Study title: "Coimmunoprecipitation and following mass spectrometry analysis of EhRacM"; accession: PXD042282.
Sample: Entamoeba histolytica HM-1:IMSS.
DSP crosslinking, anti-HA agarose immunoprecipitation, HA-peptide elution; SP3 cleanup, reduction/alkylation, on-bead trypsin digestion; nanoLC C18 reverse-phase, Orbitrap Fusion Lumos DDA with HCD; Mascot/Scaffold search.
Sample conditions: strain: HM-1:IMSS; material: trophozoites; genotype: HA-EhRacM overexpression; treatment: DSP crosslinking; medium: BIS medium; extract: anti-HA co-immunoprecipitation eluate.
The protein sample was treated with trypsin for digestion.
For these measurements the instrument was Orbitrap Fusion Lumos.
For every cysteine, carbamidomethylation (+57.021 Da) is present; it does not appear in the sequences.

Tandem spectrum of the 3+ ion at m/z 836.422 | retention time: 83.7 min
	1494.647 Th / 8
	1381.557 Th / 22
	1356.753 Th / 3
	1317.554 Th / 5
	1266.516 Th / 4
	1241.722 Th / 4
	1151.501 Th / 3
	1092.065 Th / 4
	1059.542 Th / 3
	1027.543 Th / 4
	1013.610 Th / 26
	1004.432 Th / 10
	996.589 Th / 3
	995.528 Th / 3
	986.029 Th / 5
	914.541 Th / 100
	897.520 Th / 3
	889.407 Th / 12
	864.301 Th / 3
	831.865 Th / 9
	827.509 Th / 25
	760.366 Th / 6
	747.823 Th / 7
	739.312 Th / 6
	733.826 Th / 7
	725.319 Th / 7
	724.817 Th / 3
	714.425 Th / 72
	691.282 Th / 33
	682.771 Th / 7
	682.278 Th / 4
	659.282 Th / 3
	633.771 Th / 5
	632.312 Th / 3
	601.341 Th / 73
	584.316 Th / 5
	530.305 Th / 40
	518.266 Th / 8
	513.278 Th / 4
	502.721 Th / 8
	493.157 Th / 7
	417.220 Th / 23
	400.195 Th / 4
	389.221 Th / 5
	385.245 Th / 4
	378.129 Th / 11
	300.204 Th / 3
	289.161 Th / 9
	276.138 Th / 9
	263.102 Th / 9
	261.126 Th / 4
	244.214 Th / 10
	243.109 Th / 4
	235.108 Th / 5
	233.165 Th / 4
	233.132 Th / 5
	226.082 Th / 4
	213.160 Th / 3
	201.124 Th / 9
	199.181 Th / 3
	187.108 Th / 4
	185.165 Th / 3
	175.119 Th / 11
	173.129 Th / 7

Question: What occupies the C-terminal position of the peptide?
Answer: R (arginine).

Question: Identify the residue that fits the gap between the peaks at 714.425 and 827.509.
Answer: Gap: 113.084 | Match: leucine or isoleucine (L/I) | Residue mass: 113.084

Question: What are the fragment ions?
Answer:
m/z 175.119: y_1+ +R
m/z 289.161: y_2+ +N
m/z 417.220: y_3+ +Q
m/z 530.305: y_4+ +L
m/z 601.341: y_5+ +A
m/z 714.425: y_6+ +I
m/z 827.509: y_7+ +L
m/z 914.541: y_8+ +S
m/z 1013.610: y_9+ +V
m/z 1241.722: y_11+ +DL
m/z 1356.753: y_12+ +D
m/z 276.138: b_2+ +M(ox)K
m/z 389.221: b_3+ +L
m/z 518.266: b_4+ +E
m/z 632.312: b_5+ +N
m/z 760.366: b_6+ +Q
m/z 889.407: b_7+ +E
m/z 1004.432: b_8+ +D
m/z 502.721: b_8++
m/z 1151.501: b_9+ +F
m/z 633.771: b_10++ +D
m/z 1381.557: b_11+ +D
m/z 691.282: b_11++
m/z 1494.647: b_12+ +L
m/z 747.823: b_12++
m/z 400.195: y_3-NH3+
m/z 513.278: y_4-NH3+
m/z 584.316: y_5-NH3+
m/z 897.520: y_8-NH3+
m/z 996.589: y_9-NH3+
m/z 1317.554: b_11-CH4SO+
m/z 682.278: b_11-H2O++
m/z 682.771: b_11-NH3++
m/z 739.312: b_12-NH3++
m/z 831.865: b_14-H2O++
m/z 173.129: internal SL-CO
m/z 185.165: internal LV-CO
m/z 187.108: internal VS
m/z 201.124: internal SL
m/z 213.160: internal LV
m/z 235.108: internal DF-CO
m/z 243.109: internal NQ
m/z 263.102: internal DF
m/z 378.129: internal DFD
m/z 385.245: internal SLIA
m/z 493.157: internal DFDD

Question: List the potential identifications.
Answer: M(ox)KLENQEDFDDLVSLIALQNR, 0.99